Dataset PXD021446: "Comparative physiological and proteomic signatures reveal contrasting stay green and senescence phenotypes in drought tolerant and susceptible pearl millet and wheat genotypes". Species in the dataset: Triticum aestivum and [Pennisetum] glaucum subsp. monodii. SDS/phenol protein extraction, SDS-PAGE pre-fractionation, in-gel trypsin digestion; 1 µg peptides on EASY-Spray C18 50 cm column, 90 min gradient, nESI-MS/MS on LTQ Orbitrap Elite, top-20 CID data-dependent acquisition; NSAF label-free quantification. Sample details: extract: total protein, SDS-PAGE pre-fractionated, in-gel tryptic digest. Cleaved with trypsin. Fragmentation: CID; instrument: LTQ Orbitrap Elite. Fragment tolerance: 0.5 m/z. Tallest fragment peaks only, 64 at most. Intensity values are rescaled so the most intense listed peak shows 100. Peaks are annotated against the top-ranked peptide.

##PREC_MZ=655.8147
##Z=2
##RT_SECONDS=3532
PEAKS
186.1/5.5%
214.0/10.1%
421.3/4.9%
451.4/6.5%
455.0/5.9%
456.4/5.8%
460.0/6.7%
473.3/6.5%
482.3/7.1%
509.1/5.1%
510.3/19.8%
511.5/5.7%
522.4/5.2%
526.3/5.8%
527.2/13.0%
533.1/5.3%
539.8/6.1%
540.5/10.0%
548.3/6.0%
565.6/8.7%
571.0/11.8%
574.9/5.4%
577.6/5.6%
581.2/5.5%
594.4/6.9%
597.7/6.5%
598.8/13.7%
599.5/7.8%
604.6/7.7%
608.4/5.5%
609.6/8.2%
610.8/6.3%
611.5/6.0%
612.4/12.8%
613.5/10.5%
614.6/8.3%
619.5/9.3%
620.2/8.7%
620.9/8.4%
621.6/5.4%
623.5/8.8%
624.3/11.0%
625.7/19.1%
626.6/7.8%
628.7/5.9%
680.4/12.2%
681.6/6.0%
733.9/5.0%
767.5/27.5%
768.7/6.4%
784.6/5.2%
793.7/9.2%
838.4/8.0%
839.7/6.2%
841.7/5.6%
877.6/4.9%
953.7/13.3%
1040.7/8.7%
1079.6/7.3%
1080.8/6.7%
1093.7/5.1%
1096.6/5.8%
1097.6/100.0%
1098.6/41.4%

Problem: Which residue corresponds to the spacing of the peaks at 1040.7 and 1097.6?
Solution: The difference is 56.9, which corresponds to glycine (G), residue mass 57.0.

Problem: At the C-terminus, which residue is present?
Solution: K, that is, lysine.

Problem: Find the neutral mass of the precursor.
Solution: By the relation M = (m/z − 1.00728) × 2, M is 1309.615 Da.

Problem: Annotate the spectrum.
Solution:
y11: 1097.6
y11 isotope: 1098.6
y7: 767.5
y4: 510.3
y12 2+: 598.8
y9: 953.7
b6-NH3: 527.2
y6: 680.4
b2: 214.0
y11-H2O 2+: 540.5
y10: 1040.7
y5: 609.6
y8: 838.4
y11-H2O: 1079.6
b5: 473.3
y6 isotope: 681.6
b5-NH3: 456.4
b6-H2O: 526.3
y4 isotope: 511.5
a2: 186.1
b11: 1093.7

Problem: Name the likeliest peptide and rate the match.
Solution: NVGSDASAVYEAK (almost certain)